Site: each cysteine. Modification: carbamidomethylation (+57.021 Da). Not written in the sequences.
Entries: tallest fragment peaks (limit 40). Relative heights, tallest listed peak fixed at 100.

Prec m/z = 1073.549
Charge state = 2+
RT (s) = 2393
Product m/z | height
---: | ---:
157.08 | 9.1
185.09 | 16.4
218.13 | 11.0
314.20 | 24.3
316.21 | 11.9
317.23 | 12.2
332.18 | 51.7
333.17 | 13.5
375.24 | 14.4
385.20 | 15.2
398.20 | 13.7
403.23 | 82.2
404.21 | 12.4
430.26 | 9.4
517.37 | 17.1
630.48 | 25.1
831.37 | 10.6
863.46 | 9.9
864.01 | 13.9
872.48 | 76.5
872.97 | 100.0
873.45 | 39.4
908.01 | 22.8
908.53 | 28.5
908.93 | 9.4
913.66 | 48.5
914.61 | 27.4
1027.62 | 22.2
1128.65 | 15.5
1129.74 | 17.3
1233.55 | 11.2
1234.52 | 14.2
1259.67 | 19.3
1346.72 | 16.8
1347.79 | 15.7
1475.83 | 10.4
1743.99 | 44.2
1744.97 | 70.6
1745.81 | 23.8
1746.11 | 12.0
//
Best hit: SPFAPGNESMTNPSVLSLVAK
ID confidence: confident, 99%
Modified residues: none; Molecular formula: C94H152N24O31S; Calculated monoisotopic mass: 2145.0776 Da; Matched intensity: 63%; From protein: Galactose-1-phosphate uridylyltransferase (Nmar_0538, A9A221); Location: 29-49; Taxon: Nitrosopumilus maritimus; Residues the ladder does not order: S1-P2, P5-N7, P13-V15, A20-K21
Fragment assignments:
a2	157.08
b2	185.09
y2	218.13
b3-H2O	314.20
y3	317.23
b3	332.18
a4	375.24
b4-H2O	385.20
b4	403.23
b4 iso1	404.21
y4	430.26
y5	517.37
y6	630.48
y17-H2O++	863.46
y17++	872.48
y18++	908.01
y9	913.66
y9 iso1	914.61
y10	1027.62
y11	1128.65
b12	1233.55
y12	1259.67
y13	1346.72
y13 iso1	1347.79
y14	1475.83
y17	1743.99

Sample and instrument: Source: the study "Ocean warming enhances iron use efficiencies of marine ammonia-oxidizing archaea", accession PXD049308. Source species: Nitrosopumilus maritimus SCM1. Recorded for this sample: strain: SCM1; material: whole cells; medium: trace metal clean medium with 1 mM ammonia. The digestion used trypsin. Tandem mass spectra were obtained on Orbitrap Fusion. The fragment scans are low resolution (about ±0.5 m/z).